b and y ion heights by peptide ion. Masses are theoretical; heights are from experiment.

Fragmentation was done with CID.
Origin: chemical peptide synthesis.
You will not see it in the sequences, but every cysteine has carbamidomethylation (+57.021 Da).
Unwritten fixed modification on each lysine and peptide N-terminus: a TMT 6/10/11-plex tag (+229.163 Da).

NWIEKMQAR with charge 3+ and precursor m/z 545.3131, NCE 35
175.119	160	y1
246.156	50	y2
344.213	130	b1
374.215	20	y3
431.760	599	y5++
496.281	170	y6++
505.255	80	y4
530.292	370	b2
552.823	100	y7++
565.342	589	b5++
630.862	480	b6++
643.377	140	b3
645.863	440	y8++
694.892	999	b7++
730.410	849	b8++
772.419	200	b4
862.513	30	y5
991.556	20	y6
1104.640	20	y7

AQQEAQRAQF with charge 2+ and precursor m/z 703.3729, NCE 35
294.145	27	y2
301.207	243	b1
429.266	324	b2
521.283	999	y4
556.804	270	b8++
557.324	459	b3
620.833	918	b9++
649.342	135	y5
686.367	999	b4
720.379	675	y6
757.404	513	b5
849.421	270	y7
885.463	405	b6
977.480	270	y8
1041.564	27	b7
1105.538	351	y9
1112.601	54	b8

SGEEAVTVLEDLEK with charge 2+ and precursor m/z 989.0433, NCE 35
317.202	30	b1
374.224	40	b2
376.276	350	y1
503.266	240	b3
505.318	170	y2
618.402	999	y3
632.309	410	b4
703.346	599	b5
733.429	380	y4
802.414	809	b6
862.472	350	y5
903.462	380	b7
975.556	569	y6
1002.531	230	b8
1074.624	270	y7
1115.615	340	b9
1175.672	759	y8
1244.657	230	b10
1274.740	260	y9
1345.778	300	y10
1359.684	879	b11
1472.768	130	b12
1474.820	190	y11
1601.811	270	b13
1603.863	30	y12
1660.884	70	y13

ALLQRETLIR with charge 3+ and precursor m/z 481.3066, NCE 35
175.119	260	y1
288.203	50	y2
301.207	70	b1
394.243	40	y6++
401.287	80	y3
406.271	190	b5++
414.291	320	b2
458.272	50	y7++
470.793	100	b6++
502.335	230	y4
514.814	40	y8++
521.316	250	b7++
527.375	300	b3
571.356	90	y9++
577.858	999	b8++
631.377	240	y5
634.400	949	b9++
655.434	110	b4
1041.625	10	b7
1154.709	40	b8

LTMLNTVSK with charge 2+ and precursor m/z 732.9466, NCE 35
343.254	548	b1
376.276	451	y1
444.302	414	b2
445.779	110	y6++
463.308	999	y2
561.823	12	y8++
562.376	414	y3
575.342	548	b3
663.424	536	y4
688.427	767	b4
777.467	816	y5
802.469	463	b5
890.551	621	y6
903.517	353	b6
1002.586	475	b7
1021.591	475	y7
1089.618	305	b8
1122.639	840	y8

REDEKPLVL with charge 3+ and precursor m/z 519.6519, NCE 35
193.639	30	b1++
231.170	61	y2
258.161	61	b2++
315.674	999	b3++
344.254	15	y3
380.195	182	b4++
386.271	15	b1
399.786	61	y5++
441.307	91	y4
558.824	333	b5++
586.342	30	y8++
607.351	30	b6++
630.341	76	b3
663.893	484	b7++
713.427	257	b8++
759.383	30	b4
798.565	76	y5
927.608	166	y6

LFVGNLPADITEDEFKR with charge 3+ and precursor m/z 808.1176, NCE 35
340.226	90	y3++
343.254	200	b1
404.748	430	y4++
462.261	230	y5++
490.323	260	b2
526.782	20	y6++
532.377	20	y2
577.306	50	y7++
589.391	230	b3
633.848	999	y8++
646.413	70	b4
679.445	30	y3
691.362	60	y9++
760.456	230	b5
775.407	579	y11++
831.949	80	y12++
873.540	370	b6
888.970	90	y13++
917.481	440	y14++
923.515	50	y5
967.015	180	y15++
1040.549	579	y16++
1041.629	210	b8
1052.557	50	y6
1124.617	220	b16++
1153.605	80	y7
1156.656	280	b9
1266.689	50	y8
1269.740	30	b10
1381.716	30	y9
1452.753	10	y10
1499.831	20	b12
1549.806	130	y11
1614.858	90	b13
1743.900	10	b14